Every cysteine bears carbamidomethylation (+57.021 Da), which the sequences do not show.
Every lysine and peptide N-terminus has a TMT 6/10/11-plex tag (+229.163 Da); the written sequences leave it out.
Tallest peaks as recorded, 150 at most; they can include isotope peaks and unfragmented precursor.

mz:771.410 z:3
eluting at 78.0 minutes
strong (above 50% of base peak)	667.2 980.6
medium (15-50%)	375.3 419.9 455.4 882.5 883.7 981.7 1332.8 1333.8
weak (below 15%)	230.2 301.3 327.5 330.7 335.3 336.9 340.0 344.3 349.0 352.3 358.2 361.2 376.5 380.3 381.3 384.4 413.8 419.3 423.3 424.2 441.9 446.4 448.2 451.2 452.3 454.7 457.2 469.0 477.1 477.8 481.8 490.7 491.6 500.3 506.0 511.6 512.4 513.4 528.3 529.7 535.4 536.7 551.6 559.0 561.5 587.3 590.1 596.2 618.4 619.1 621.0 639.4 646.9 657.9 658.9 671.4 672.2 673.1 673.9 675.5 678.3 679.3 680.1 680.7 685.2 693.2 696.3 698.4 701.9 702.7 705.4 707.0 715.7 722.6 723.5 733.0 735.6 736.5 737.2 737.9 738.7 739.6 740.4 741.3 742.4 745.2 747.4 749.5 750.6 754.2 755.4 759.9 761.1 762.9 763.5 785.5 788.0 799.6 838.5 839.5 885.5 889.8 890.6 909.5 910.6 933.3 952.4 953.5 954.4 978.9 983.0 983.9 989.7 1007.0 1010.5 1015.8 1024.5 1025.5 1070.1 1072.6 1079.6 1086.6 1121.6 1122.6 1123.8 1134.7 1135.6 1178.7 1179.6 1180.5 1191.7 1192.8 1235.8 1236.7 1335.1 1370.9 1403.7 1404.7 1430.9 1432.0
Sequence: AGPGPSAAAAPGGPAAPLHSLCR
Assignment confidence: 0.99
Modifications: only the fixed ones | Molecular formula: C97[13C]4H163N30[15N]O29S | Matched intensity: 63% | Source protein: HECT E3 ubiquitin ligase (PAPYR_1323, A0ABQ8UTH5) | Position in protein: 1970-1992 | Taxon: Paratrimastix pyriformis | Precursor neutral mass: 2311.208 Da | Residues the ladder does not order: A1-G2, P3-G4, P5-A8, P14-A15, P17-H19, L21-R23
Identified fragments:
| m/z | ion |
|---|---|
| 448.2 | y3 |
| 535.4 | y4 |
| 882.5 | y7 |
| 953.5 | y8 |
| 1121.6 | y10 |
| 561.5 | y10²⁺ |
| 1178.7 | y11 |
| 590.1 | y11²⁺ |
| 1235.8 | y12 |
| 618.4 | y12²⁺ |
| 1332.8 | y13 |
| 667.2 | y13²⁺ |
| 702.7 | y14²⁺ |
| 358.2 | b2 |
| 512.4 | b4 |
| 838.5 | b8 |
| 419.9 | b8²⁺ |
| 909.5 | b9 |
| 980.6 | b10 |
| 1191.7 | b13 |
| 749.5 | b7-H2O |
| 455.4 | b3 or b9²⁺ |
| 513.4 | b4 isotope |
| 839.5 | b8 isotope |
| 883.7 | y7 isotope |
| 910.6 | b9 isotope |
| 981.7 | b10 isotope |
| 1122.6 | y10 isotope |
| 1179.6 | y11 isotope |
| 1192.8 | b13 isotope |
| 1236.7 | y12 isotope |
| 1333.8 | y13 isotope |

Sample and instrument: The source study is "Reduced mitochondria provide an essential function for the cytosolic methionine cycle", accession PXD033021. In terms of species, the sample is from Paratrimastix pyriformis. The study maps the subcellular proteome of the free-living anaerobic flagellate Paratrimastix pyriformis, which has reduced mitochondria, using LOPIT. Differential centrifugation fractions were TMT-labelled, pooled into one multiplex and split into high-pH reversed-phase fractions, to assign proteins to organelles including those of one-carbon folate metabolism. Sample details: material: cells; tmt channels: differential centrifugation subcellular fractions (LOPIT). The protease used was trypsin. Instrument = Orbitrap Fusion; fragmentation = CID. The fragment scans are low resolution (about ±0.5 m/z).